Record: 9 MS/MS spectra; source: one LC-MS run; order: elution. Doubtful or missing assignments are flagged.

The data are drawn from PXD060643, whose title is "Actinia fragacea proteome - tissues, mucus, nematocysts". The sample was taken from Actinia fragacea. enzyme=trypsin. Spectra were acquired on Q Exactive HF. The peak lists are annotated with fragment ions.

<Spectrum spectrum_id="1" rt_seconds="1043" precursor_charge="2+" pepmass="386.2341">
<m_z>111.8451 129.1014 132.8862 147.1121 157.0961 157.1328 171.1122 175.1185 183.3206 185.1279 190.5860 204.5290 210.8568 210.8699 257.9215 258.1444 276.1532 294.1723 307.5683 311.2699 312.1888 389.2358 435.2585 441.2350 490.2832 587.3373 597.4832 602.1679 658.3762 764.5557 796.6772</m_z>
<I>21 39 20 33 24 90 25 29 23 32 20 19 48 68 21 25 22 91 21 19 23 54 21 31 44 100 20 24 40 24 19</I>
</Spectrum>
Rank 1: no confident match

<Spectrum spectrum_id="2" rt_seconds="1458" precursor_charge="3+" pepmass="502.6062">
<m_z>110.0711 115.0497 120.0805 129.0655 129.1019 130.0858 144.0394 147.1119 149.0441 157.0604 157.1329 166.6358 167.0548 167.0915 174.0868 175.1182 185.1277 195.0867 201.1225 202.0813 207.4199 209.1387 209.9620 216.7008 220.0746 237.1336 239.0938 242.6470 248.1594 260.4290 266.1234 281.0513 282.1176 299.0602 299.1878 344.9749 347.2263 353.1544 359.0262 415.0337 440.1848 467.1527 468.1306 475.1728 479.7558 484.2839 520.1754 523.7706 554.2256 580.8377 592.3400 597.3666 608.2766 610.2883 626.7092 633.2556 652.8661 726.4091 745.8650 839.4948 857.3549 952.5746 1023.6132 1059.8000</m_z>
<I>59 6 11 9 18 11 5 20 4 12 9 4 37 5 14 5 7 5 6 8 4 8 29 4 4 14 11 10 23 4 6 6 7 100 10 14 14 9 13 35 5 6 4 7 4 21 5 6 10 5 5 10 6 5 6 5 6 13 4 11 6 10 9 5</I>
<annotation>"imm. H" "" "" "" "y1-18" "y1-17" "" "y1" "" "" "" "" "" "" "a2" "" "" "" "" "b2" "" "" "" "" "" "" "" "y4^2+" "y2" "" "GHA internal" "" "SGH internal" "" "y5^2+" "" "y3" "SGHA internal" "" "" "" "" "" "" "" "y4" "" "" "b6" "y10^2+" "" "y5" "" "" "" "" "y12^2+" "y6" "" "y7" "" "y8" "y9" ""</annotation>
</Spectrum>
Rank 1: NSSGHAILEIHVTK - 99%
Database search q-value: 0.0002
Order taken from the database: N1-S2, S3-G4

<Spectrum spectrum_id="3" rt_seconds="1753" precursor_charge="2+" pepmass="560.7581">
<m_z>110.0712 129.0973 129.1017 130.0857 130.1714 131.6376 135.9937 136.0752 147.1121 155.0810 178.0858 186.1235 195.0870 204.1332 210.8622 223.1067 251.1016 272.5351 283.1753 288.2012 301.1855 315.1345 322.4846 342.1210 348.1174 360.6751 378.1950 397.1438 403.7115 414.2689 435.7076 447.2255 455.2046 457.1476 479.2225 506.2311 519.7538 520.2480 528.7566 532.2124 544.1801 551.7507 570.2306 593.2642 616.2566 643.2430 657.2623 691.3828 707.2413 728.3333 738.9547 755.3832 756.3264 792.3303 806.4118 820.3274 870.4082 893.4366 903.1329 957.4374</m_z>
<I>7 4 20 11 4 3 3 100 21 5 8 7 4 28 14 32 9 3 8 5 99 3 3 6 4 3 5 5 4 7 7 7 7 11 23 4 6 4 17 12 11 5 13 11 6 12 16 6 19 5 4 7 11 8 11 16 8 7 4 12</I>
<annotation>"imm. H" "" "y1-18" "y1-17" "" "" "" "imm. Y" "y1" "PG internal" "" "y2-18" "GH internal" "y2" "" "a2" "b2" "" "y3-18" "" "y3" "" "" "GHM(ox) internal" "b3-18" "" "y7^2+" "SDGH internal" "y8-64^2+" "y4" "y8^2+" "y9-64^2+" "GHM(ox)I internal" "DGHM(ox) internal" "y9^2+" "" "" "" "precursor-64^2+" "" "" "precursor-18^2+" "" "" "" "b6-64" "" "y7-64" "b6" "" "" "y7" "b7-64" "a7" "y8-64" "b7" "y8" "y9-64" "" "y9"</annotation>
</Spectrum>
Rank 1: YSDGHM(ox)IPGK - 98%
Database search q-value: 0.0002
Order taken from the database: G4-M6

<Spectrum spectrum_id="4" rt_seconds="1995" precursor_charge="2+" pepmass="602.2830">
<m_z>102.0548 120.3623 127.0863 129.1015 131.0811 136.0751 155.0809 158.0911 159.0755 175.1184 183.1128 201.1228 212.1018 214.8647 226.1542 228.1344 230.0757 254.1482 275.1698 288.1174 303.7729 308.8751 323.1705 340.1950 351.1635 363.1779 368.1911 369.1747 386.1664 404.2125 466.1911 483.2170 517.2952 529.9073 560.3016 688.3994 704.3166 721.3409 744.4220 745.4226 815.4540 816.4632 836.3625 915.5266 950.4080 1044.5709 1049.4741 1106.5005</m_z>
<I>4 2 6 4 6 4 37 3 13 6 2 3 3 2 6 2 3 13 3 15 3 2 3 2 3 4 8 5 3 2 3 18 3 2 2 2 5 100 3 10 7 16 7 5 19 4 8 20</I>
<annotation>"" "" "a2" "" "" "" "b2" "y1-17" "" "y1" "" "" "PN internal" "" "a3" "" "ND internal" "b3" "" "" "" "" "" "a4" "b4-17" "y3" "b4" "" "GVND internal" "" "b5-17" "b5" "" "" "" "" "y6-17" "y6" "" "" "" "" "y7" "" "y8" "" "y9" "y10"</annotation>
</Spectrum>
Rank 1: PGVNDPNFGMR - 99%
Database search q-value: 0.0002
Order taken from the database: P6-F8, G9-M10

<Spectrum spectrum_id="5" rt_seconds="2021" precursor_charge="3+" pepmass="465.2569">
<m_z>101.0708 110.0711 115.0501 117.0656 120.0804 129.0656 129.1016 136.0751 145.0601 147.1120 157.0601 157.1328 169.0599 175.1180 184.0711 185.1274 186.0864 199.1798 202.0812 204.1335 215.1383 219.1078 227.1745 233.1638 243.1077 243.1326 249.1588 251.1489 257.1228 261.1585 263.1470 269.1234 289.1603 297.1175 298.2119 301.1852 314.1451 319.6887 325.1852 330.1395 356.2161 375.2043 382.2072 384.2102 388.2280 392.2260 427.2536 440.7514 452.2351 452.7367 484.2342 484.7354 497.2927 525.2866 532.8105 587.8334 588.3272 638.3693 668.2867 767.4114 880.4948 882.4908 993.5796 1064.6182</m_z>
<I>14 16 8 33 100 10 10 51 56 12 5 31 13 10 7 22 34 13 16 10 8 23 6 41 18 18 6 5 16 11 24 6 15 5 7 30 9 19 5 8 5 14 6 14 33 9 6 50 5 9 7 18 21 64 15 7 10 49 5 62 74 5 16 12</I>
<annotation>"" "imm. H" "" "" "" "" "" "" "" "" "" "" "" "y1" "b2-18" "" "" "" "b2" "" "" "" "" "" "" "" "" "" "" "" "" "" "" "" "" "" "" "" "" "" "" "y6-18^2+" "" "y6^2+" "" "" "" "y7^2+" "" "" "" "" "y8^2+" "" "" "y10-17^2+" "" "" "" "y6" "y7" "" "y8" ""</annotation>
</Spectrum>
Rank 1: NSTPLLKPHETR isolated at M+1 - 55%

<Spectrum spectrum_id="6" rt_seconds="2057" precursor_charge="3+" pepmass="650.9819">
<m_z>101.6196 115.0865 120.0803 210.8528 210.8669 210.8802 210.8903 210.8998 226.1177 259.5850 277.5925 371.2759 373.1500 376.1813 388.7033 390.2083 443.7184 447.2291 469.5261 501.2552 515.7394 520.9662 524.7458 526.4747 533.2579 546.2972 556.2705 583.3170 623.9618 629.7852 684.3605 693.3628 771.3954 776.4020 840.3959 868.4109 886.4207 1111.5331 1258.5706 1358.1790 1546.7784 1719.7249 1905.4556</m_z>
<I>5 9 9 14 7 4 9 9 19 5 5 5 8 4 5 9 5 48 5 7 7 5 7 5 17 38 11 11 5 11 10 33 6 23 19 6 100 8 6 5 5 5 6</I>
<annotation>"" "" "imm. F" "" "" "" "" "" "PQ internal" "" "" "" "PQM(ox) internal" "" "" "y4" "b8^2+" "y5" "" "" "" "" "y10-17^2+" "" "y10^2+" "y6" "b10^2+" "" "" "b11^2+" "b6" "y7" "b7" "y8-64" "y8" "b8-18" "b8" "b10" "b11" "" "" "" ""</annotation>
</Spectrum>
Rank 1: R(me)PSELSSDPQM(ox)FVGGASR - 15%; or RPSE(me)LSSDPQM(ox)FVGGASR - 10%

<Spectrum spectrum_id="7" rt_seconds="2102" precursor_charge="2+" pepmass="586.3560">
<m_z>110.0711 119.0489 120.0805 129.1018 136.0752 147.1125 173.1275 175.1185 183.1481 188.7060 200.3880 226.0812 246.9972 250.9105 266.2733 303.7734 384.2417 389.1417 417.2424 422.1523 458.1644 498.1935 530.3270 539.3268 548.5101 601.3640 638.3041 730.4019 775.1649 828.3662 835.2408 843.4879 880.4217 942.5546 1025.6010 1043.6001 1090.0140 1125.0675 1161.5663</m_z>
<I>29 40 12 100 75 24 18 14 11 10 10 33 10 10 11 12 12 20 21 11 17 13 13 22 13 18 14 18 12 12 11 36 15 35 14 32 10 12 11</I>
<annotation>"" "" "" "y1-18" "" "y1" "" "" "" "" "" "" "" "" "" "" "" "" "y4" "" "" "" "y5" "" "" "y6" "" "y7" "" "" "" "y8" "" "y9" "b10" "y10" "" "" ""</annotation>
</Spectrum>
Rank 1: KTVLEALGNVK - 99%
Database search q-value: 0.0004
Order taken from the database: G8-V10

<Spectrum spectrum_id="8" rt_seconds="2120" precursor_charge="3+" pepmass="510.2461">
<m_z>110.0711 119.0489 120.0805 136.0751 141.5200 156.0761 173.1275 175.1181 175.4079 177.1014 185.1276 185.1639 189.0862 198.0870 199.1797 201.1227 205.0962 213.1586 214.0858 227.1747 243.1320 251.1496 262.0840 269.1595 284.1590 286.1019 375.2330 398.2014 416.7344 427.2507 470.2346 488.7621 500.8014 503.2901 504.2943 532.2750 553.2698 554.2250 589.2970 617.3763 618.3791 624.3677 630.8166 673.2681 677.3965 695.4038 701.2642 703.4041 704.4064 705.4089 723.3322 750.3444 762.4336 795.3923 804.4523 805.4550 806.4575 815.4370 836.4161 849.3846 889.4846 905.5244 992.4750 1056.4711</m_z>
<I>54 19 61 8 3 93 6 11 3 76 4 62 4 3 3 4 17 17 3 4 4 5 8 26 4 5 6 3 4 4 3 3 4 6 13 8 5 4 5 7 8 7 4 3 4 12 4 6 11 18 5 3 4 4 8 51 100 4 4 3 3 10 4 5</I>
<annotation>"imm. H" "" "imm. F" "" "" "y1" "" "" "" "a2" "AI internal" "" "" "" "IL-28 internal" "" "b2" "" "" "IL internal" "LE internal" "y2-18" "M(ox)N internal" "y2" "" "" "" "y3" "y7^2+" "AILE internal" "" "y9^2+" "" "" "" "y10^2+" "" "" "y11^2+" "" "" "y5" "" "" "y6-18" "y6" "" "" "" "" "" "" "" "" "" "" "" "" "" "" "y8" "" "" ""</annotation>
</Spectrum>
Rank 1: GFM(ox)NSSGHAILEIH - 99%
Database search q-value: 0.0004
Order taken from the database: G1-F2

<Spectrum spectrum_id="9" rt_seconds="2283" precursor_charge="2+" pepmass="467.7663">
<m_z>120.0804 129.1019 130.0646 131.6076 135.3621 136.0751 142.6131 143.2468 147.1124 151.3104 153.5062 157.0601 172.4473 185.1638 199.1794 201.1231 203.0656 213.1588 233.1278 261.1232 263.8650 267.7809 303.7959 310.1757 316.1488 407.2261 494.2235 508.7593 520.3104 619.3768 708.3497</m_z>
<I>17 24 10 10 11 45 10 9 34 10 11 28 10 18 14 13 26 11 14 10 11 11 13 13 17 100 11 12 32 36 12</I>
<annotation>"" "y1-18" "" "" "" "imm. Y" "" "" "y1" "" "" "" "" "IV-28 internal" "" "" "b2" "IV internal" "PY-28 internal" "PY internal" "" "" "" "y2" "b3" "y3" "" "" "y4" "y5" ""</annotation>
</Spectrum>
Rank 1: SDIVLPYK - 99%
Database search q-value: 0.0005
Order taken from the database: S1-D2